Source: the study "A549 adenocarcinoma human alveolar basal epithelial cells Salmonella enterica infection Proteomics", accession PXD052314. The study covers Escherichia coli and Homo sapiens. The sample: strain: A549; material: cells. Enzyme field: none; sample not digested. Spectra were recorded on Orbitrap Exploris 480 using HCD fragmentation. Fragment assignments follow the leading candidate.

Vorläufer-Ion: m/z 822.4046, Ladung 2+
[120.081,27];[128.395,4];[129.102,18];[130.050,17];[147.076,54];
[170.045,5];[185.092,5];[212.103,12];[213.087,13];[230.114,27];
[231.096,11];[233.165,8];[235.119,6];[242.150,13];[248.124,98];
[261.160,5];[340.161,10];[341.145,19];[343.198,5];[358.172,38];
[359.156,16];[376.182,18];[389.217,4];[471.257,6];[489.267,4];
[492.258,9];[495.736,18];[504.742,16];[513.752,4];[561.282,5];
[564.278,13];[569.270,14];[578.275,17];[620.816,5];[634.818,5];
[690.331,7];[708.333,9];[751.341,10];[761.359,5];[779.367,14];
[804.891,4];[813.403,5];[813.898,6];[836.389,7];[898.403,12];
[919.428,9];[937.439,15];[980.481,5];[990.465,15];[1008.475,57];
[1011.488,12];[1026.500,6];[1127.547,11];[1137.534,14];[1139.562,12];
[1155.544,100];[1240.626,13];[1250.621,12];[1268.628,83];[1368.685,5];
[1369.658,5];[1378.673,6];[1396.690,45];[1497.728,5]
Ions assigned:
147.08  y1
248.12  y2
376.18  y3
489.27  y4
130.05  b1
492.26  b4
708.33  b6
779.37  b7
836.39  b8
937.44  b9
1008.48  b10
504.74  b10++
1155.54  b11
578.28  b11++
1268.63  b12
634.82  b12++
1396.69  b13
1497.73  b14
230.11  y2-H2O
231.10  y2-NH3
358.17  y3-H2O
359.16  y3-NH3
471.26  y4-H2O
561.28  b5-H2O
761.36  b7-H2O
919.43  b9-H2O
990.47  b10-H2O
495.74  b10-H2O++
1137.53  b11-H2O
569.27  b11-H2O++
1250.62  b12-H2O
1378.67  b13-H2O
980.48  a10
1127.55  a11
1240.63  a12
1368.69  a13
813.40  parent-H2O++
813.90  parent-NH3++
233.17  internal FI-CO
235.12  internal PH
242.15  internal IQ
261.16  internal FI
343.20  internal IQT
389.22  internal FIQ
120.08  immonium F
Rank 1: (ac)-SKPHSEAGTAFIQTQ - fairly confident, 90%; alternatively SK(ac)PHSEAGTAFIQTQ - doubtful, 10%
These differ only in where the modification sits.
Mods: acetylation on the N-terminus; Calculated mass: 1642.7951 Da; Mass error: -0.3 ppm; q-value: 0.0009; Organism: Homo sapiens; Observed mass: 1642.795 Da; Residues whose order the peaks leave open: K2-H4, S5-E6